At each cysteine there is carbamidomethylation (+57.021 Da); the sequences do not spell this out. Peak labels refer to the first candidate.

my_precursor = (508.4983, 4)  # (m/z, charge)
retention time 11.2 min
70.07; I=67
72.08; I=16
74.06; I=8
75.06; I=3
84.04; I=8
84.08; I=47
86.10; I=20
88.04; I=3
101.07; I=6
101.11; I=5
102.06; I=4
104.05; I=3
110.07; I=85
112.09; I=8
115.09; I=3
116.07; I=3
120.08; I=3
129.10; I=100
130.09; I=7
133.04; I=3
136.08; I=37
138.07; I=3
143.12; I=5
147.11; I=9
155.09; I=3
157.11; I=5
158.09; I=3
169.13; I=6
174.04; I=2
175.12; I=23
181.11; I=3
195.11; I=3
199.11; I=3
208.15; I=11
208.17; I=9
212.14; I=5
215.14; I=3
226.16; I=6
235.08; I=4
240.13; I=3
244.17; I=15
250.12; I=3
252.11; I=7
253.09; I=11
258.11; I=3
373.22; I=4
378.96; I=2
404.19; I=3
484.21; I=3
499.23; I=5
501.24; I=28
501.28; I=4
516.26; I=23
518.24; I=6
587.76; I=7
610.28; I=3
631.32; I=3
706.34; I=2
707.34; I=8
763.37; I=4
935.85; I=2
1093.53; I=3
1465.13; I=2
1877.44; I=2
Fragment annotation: none made
Potential peptides: unidentified
Measured neutral mass: 2029.964 Da

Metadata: Sample origin: Mus musculus. For digestion, trypsin was used. Acquisition was done on Q Exactive HF.